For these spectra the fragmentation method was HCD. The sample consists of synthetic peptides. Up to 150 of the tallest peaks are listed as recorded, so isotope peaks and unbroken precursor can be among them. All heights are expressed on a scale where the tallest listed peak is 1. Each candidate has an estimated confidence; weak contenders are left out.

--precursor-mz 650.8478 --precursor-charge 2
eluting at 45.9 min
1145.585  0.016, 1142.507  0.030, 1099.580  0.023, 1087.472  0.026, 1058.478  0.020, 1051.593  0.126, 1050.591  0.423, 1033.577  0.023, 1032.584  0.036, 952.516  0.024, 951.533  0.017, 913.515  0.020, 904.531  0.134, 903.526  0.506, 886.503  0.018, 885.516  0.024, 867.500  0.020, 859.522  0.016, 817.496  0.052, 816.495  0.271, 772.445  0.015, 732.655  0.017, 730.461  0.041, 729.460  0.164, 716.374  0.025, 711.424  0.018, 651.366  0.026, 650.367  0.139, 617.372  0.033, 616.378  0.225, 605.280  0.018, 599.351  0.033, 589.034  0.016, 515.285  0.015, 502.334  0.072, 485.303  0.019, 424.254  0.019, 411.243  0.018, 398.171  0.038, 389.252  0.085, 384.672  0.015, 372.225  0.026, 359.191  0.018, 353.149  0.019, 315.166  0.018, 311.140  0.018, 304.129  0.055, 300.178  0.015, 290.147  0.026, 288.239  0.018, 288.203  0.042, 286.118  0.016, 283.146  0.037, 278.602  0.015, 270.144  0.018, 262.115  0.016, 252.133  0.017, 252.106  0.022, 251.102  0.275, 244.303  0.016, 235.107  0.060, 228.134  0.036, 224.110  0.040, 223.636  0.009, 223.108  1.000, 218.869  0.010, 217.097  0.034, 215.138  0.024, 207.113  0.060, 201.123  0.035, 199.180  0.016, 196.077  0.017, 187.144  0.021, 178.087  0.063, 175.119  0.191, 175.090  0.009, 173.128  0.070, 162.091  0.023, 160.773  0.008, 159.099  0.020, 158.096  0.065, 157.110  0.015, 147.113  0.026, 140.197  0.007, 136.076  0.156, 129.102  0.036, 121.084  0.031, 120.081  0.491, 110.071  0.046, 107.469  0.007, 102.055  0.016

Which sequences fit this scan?
  SYFSSLNLTIR (prob. 0.99)

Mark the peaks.
175.119 y1 +R, 288.203 y2 +I, 389.252 y3 +T, 502.334 y4 +L, 616.378 y5 +N, 729.460 y6 +L, 816.495 y7 +S, 903.526 y8 +S, 1050.591 y9 +F, 251.102 b2 +SY, 398.171 b3 +F, 157.110 y1-H2O, 372.225 y3-NH3, 485.303 y4-NH3, 599.351 y5-NH3, 300.178 y5-NH3++, 885.516 y8-H2O, 886.503 y8-NH3, 1032.584 y9-H2O, 223.108 a2, 173.128 int(SL-CO), 187.144 int(LT-CO), 201.123 int(SL), 207.113 int(FS-CO), 215.138 int(LT), 217.097 int(FS-H2O), 228.134 int(LN), 235.107 int(FS), 283.146 int(YF-CO), 311.140 int(YF), 315.166 int(SLN), 120.081 F immonium, 136.076 Y immonium, 121.084 F immonium isotope, 224.110 a2 isotope, 252.106 b2 isotope, 730.461 y6 isotope, 817.496 y7 isotope, 904.531 y8 isotope, 1051.593 y9 isotope

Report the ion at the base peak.
The peak at m/z 223.108 belongs to a2, i.e. the first 2 residues (SY), charge 1+, minus CO.

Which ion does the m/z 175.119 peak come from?
For m/z 175.119, the assignment is y1: the last residue (R), charge 1+.

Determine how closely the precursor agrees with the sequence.
Computed m/z 650.8484, giving -1.0 ppm error.

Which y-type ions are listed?
y1, y2, y3, y4, y5, y6, y7, y8 and y9.